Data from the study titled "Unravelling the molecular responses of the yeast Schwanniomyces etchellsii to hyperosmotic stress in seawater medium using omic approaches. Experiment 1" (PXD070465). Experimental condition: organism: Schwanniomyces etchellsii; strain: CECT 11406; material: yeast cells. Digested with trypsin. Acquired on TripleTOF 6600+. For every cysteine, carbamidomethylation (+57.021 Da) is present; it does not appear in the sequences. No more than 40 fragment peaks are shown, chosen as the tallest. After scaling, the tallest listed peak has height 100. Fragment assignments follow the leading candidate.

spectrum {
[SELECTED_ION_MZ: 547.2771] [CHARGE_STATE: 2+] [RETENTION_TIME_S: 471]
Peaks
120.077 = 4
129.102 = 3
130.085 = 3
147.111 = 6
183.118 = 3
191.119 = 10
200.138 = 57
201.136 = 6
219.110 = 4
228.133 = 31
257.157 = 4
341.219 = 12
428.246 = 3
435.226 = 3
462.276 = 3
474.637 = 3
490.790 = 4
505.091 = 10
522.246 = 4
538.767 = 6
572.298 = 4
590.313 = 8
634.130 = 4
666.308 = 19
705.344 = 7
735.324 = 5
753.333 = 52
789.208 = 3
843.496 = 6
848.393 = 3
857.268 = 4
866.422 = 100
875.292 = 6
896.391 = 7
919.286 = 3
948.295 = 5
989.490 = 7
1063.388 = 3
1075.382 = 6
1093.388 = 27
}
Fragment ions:
147.111 → y_1
435.226 → y_5
522.246 → y_6
666.308 → y_8
753.333 → y_9
866.422 → y_10
228.133 → b_2
341.219 → b_3
428.246 → b_4
572.298 → b_6
129.102 → y_1-H2O
130.085 → y_1-NH3
735.324 → y_9-H2O
848.393 → y_10-H2O
200.138 → a_2
538.767 → parent-NH3++
Assignment: NILSGSSSGSGK 0.99
PTMs: none; Theoretical neutral mass: 1092.5411 Da; Precursor error: -1.3 ppm; Bonds covered: 6 of 11; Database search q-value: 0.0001; Precursor neutral mass: 1092.540 Da